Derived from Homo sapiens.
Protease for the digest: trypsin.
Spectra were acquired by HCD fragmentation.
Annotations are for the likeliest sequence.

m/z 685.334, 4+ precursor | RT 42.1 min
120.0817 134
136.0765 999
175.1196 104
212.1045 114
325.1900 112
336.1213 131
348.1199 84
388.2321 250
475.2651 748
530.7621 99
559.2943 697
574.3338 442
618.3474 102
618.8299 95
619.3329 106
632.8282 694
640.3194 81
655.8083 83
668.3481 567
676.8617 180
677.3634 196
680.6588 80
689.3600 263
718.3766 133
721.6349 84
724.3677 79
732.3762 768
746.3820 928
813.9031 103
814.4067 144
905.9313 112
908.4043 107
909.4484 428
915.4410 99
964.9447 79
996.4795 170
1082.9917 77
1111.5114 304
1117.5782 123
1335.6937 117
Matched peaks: 175.1196 is y1; 388.2321 is y4; 475.2651 is y5; 574.3338 is y6; 689.3600 is y7; 746.3820 is y8; 909.4484 is y9; 996.4795 is y10; 915.4410 is b16++; 1082.9917 is b19++; 724.3677 is b13-H2O++; 336.1213 is int. YGD; 120.0817 is immonium F; 136.0765 is immonium Y
Peptide call: [Acetyl]-NGLHRPVSTDFAQYNSYGDVSGGVR, high, 90%
Modified residues: acetylation on the N-terminus
Molecular formula: C118H176N36O40
Theoretical neutral mass: 2737.2845 Da
Share of listed intensity explained: 47%
Protein's organism: Homo sapiens
Order not shown by the fragments: N1-N15, G22-V24